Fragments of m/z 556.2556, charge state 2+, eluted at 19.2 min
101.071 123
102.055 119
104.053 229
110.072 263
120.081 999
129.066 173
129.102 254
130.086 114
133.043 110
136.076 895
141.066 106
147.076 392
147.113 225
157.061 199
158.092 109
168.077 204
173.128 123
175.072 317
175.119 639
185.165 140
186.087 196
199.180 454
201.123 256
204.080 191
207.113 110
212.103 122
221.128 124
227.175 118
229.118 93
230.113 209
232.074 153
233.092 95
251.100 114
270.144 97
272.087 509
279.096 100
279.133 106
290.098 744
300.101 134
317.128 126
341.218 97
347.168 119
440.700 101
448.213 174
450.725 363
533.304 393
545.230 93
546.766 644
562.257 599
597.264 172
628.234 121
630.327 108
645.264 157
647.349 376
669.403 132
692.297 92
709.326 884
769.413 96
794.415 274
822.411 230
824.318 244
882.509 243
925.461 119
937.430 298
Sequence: SSDLFNTGDR, 99%
Mods: none
Formula: C45H70N14O19
Theoretical neutral mass: 1110.4942 Da
Share of listed intensity explained: 42%
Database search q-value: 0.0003
Precursor neutral mass: 1110.497 Da
Matched peaks: 175.12 = y1, 347.17 = y3, 448.21 = y4, 562.26 = y5, 709.33 = y6, 822.41 = y7, 937.43 = y8, 175.07 = b2, 290.10 = b3, 158.09 = y1-NH3, 545.23 = y5-NH3, 692.30 = y6-NH3, 157.06 = b2-H2O, 272.09 = b3-H2O, 147.08 = a2, 201.12 = int(DL-CO), 229.12 = int(DL), 120.08 = imm. F
Likely co-fragmented peptide: QGMFNGTTVR (2+, m/z 555.77): 186.09 = b2, 317.13 = b3, 533.30 = y5, 647.35 = y6, 794.42 = y7, 925.46 = y8

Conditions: The sample comes from Arabidopsis thaliana. Recorded for this sample: material: anthers; time: flower stage 12-15; genotype: QQS overexpression (35S:QQS-GFP); extract: anti-GFP immunoprecipitation. Cleaved with trypsin. For these measurements the instrument was LTQ and fragmentation was done by HCD.